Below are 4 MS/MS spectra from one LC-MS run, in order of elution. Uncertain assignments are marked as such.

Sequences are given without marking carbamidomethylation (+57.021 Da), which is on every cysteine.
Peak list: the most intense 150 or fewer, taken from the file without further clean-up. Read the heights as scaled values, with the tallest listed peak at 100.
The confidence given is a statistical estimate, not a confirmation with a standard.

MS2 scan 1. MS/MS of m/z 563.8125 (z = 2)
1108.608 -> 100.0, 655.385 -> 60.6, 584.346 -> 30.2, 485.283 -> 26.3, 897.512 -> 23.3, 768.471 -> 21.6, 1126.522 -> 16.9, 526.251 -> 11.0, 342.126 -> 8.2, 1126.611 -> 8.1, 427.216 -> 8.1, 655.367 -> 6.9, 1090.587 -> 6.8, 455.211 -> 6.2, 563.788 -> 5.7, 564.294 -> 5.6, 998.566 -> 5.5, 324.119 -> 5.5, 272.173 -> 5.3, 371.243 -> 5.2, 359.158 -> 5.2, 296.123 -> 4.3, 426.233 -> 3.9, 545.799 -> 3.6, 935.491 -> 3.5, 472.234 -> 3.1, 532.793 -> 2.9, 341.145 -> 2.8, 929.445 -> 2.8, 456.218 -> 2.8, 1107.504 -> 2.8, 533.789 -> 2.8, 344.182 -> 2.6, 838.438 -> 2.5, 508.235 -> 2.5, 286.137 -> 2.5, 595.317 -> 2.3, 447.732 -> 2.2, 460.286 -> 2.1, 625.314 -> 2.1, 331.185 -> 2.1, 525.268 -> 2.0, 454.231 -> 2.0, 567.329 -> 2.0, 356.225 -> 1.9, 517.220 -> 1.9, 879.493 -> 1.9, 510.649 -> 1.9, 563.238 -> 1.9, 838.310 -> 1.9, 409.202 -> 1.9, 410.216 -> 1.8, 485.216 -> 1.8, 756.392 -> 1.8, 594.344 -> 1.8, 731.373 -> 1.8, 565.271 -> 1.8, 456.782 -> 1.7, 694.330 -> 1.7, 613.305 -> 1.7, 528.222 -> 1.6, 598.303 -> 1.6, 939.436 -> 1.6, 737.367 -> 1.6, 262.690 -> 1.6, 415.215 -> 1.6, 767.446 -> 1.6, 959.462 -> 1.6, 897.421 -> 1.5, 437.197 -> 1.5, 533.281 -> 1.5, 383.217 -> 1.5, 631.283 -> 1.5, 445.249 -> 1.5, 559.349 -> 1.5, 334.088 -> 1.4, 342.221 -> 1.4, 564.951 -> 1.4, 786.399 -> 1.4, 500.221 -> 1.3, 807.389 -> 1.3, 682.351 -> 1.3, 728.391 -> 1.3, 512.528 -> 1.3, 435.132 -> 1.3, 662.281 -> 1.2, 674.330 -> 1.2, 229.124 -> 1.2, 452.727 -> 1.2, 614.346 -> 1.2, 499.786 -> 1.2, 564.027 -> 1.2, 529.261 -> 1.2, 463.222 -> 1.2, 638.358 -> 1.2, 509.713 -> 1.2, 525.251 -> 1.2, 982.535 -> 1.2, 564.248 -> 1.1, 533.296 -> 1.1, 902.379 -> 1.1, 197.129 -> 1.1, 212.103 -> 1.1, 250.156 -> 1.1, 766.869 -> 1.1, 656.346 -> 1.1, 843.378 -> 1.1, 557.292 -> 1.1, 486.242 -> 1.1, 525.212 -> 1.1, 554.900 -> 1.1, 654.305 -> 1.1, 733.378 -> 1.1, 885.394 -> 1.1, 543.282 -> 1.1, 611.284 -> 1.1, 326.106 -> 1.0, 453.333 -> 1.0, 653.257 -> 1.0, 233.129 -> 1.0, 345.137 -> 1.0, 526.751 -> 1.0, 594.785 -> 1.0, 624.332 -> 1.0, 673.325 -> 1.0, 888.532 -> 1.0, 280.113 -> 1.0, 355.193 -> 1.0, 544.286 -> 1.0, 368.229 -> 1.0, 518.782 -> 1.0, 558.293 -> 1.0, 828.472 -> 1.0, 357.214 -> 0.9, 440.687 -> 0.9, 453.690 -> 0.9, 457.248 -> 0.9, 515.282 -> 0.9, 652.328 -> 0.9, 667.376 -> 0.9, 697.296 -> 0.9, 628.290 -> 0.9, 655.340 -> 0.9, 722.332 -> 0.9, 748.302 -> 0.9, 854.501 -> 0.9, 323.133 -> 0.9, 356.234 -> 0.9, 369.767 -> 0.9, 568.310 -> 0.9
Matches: {"QTEIAVNVPR": "99%"}
Formula: C48H83N15O16
Cleavages seen: 8 of 9
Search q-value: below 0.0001
Order not shown by the fragments: P9-R10
Fragment matches: internal-VP (197.13); b2-H2O (212.10); y2 (272.17); b3-H2O (341.15); b3-NH3 (342.13); internal-TEI (344.18); b3 (359.16); y3 (371.24); b4-H2O (454.23); b4-NH3 (455.21); b4-NH3+i (456.22); b4 (472.23); y4 (485.28); y9²⁺ (499.79); a5 (515.28); b5-H2O (525.27); b5-NH3 (526.25); b5 (543.28); y5-NH3 (567.33); y5 (584.35); b6-H2O (624.33); b6-NH3 (625.31); y6-NH3 (638.36); y6 (655.39); a7 (728.39); b7 (756.39); y7 (768.47); b8-NH3 (838.44); y8-H2O (879.49); y8 (897.51); b9-NH3 (935.49); y9 (998.57)

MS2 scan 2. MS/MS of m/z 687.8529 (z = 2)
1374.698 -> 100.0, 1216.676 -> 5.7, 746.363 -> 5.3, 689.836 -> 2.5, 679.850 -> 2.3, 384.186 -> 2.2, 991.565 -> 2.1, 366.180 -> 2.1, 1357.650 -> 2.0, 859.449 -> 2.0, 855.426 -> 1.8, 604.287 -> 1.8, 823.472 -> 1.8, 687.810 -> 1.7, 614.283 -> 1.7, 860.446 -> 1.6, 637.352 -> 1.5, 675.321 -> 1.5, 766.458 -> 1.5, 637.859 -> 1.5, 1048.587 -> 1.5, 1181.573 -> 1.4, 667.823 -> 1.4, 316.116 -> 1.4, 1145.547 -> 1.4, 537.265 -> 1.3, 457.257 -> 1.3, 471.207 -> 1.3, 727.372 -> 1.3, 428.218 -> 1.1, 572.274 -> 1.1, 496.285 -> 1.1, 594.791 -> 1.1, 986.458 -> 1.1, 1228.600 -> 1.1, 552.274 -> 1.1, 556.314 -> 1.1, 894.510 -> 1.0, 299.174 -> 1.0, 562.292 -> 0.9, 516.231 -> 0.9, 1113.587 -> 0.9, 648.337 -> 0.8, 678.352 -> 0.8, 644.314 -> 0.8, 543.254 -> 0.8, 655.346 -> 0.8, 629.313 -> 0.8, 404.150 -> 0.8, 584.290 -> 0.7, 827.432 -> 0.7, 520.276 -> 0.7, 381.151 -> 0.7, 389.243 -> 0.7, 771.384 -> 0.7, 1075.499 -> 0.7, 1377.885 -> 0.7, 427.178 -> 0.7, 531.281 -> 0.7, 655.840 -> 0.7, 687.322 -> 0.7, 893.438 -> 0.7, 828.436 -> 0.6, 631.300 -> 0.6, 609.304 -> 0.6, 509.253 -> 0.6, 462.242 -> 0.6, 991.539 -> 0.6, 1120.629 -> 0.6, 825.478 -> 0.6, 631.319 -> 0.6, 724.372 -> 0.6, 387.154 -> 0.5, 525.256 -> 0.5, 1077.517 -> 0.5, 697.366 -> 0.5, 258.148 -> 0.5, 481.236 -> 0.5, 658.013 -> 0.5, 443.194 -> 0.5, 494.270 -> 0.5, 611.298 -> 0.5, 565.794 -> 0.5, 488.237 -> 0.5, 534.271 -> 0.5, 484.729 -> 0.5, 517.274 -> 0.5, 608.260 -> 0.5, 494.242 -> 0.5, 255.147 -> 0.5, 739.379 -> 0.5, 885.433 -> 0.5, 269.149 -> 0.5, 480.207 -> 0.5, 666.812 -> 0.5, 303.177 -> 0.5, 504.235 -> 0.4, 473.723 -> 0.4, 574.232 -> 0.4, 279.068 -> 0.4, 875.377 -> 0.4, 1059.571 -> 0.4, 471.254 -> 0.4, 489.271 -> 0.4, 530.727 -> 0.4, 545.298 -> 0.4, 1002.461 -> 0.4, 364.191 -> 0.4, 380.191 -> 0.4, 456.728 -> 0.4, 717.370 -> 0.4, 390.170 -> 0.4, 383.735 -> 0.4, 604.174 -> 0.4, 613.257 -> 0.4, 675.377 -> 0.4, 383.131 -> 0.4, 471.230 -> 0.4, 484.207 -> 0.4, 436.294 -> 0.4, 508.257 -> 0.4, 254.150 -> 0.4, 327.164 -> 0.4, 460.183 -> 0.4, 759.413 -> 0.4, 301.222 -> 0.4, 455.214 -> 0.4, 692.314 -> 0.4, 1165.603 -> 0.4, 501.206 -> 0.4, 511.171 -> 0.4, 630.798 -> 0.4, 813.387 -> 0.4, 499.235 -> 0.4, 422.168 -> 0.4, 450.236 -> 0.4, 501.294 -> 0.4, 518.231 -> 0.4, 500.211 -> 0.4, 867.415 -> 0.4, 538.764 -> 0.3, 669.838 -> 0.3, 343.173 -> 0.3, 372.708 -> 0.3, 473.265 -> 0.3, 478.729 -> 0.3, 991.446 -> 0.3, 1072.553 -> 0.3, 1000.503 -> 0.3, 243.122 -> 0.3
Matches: {"AGREEALQMLEK": "90%"}
Formula: C57H99N17O20S
Cleavages seen: 6 of 11
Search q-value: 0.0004
Order not shown by the fragments: A1-E5, L10-E11
Fragment matches: y2-H2O (258.15); b7²⁺ (364.19); y3 (389.24); b8²⁺ (428.22); b9-H2O²⁺ (484.73); y4 (520.28); y9-NH3²⁺ (537.27); b5 (543.25); b6 (614.28); y5-NH3 (631.30); y5 (648.34); b7 (727.37); a8 (827.43); a8+i (828.44); b8 (855.43); b9 (986.46); b11 (1228.60); parent (1374.70)

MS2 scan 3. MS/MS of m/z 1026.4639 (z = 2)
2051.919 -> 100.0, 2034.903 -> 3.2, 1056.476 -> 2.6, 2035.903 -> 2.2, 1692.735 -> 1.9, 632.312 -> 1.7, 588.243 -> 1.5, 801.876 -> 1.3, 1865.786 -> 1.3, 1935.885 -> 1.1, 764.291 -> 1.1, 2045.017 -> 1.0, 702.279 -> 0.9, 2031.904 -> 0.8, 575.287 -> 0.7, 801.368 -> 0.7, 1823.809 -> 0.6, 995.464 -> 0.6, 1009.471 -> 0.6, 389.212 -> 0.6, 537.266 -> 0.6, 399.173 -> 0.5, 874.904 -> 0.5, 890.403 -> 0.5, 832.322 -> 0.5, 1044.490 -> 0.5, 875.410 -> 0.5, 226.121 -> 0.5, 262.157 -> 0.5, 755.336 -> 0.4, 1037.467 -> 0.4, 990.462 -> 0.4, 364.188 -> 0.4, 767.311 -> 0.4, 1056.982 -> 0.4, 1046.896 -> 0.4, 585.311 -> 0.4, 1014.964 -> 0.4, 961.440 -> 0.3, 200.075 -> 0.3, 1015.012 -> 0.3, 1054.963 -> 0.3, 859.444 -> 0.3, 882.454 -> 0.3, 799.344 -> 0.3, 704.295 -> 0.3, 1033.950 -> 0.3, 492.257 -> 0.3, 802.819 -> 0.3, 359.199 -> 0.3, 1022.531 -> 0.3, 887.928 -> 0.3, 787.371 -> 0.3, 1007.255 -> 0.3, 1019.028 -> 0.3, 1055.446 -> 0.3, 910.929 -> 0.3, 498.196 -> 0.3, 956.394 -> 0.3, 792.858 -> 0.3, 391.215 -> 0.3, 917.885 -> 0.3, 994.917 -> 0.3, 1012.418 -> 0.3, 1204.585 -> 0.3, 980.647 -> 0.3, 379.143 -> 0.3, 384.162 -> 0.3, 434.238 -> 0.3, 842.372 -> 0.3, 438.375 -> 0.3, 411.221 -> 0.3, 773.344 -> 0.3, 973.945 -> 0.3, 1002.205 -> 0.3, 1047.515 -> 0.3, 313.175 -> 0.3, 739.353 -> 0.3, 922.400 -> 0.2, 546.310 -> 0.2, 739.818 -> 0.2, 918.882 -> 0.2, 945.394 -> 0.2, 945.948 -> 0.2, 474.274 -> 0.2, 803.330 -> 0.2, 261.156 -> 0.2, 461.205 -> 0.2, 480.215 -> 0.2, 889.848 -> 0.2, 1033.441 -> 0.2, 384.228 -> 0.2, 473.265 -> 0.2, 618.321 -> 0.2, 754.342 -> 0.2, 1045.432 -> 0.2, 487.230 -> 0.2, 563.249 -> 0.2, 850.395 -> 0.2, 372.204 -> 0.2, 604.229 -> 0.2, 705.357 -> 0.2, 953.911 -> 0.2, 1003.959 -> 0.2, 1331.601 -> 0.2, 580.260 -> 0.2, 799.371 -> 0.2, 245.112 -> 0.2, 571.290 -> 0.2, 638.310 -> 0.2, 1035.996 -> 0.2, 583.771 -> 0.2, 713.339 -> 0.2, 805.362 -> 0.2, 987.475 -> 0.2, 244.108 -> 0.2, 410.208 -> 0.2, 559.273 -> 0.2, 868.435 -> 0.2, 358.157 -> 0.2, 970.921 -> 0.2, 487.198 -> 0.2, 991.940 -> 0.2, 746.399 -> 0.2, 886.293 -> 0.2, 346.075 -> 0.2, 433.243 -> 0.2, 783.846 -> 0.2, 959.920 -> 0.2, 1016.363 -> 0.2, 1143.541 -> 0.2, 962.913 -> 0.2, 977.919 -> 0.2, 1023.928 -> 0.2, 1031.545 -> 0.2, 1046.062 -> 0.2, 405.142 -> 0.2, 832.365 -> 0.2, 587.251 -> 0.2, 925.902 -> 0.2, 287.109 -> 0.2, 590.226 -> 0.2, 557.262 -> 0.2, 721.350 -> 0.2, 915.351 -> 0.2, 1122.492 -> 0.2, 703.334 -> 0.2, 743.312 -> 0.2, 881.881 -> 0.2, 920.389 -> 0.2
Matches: {"DTSFHNETNFNLGWQNK": "60%"}
Fragment matches: y2 (261.16); y3 (389.21); y4 (575.29); b5 (588.24); y5 (632.31); b6 (702.28); y13-NH3²⁺ (792.86); y13²⁺ (801.37); y13²⁺+i (801.88); b14²⁺ (832.37); y7 (859.44); y14²⁺ (874.90); y14²⁺+i (875.41); b8-NH3 (915.35); y10-NH3 (1204.59); parent (2051.92)

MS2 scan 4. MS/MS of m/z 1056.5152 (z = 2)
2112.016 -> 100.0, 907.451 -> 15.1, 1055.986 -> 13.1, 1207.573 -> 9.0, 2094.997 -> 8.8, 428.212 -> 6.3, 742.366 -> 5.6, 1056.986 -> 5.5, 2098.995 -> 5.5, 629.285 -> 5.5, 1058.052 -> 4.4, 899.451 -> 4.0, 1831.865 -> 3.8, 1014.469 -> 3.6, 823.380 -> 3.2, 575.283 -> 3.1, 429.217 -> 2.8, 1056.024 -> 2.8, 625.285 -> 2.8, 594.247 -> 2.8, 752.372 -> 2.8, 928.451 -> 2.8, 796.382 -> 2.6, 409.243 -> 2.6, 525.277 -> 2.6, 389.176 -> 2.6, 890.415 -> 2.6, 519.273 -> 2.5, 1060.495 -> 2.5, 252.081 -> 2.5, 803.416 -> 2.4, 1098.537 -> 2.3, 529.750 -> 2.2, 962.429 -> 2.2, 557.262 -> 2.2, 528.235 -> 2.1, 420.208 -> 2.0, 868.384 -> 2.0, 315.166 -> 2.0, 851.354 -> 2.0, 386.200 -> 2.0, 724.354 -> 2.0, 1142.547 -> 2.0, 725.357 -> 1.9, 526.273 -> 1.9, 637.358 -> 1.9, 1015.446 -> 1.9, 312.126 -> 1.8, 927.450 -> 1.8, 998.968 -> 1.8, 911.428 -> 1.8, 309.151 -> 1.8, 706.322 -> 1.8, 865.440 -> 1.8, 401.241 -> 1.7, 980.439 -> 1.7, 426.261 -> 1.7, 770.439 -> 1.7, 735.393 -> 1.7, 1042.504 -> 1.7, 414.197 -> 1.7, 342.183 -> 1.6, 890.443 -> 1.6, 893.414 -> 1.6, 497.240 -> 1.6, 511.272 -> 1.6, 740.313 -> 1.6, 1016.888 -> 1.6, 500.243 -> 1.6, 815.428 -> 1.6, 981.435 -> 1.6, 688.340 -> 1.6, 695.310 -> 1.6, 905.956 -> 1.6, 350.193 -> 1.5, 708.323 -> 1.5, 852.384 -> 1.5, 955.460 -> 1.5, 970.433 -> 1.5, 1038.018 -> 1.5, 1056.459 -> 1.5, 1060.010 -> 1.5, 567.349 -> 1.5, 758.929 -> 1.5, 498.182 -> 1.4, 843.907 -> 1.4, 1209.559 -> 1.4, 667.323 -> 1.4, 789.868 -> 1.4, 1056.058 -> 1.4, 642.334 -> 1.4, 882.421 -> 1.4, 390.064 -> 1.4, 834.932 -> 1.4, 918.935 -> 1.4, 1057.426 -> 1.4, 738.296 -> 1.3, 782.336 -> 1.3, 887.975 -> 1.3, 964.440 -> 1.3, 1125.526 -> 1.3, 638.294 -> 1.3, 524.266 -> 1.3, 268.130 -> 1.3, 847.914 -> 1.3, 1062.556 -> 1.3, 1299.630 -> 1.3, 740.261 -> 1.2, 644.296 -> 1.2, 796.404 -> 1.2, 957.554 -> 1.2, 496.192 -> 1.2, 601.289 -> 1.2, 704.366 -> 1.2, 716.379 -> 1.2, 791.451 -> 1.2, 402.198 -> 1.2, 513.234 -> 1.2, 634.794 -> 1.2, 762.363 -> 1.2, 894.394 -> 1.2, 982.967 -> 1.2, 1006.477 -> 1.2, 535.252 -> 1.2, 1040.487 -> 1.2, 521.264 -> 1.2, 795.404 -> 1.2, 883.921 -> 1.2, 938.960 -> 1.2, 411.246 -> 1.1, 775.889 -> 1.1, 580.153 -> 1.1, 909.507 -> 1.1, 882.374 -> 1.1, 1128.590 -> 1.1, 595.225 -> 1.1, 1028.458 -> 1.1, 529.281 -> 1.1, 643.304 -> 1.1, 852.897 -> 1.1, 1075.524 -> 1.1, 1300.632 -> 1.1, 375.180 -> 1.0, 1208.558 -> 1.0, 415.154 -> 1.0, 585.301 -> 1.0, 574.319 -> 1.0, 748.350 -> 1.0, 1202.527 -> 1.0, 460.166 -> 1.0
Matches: {"GIDQNTLANSGAAFDIDYVK": "90%"}
Formula: C92H142N24O33
Cleavages seen: 13 of 19
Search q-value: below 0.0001
Order not shown by the fragments: G1-Q4, G11-A12, Y18-K20
Fragment matches: b3-H2O (268.13); a4 (386.20); y3 (409.24); b4 (414.20); a5 (500.24); y4 (524.27); b5 (528.24); a6 (601.29); b6 (629.29); y5 (637.36); b7-H2O (724.35); b7 (742.37); y6 (752.37); b8-H2O (795.40); b8-NH3 (796.38); y7-NH3 (882.42); y7 (899.45); b9 (927.45); b10 (1014.47); y10 (1098.54); b12-NH3 (1125.53); b12 (1142.55); y12 (1299.63); y12+i (1300.63); parent (2112.02)

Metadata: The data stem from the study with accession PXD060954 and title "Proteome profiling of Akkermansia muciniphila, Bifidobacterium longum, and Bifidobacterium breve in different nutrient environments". In terms of species, the sample is from Akkermansia muciniphila ATCC BAA-835. Recorded for this sample: strain: ATCC BAA-835; treatment: monoculture; medium: BHI base medium; material: cell pellet; time: 24 h. The proteins were cleaved with trypsin. Mass spectrometer: timsTOF Pro.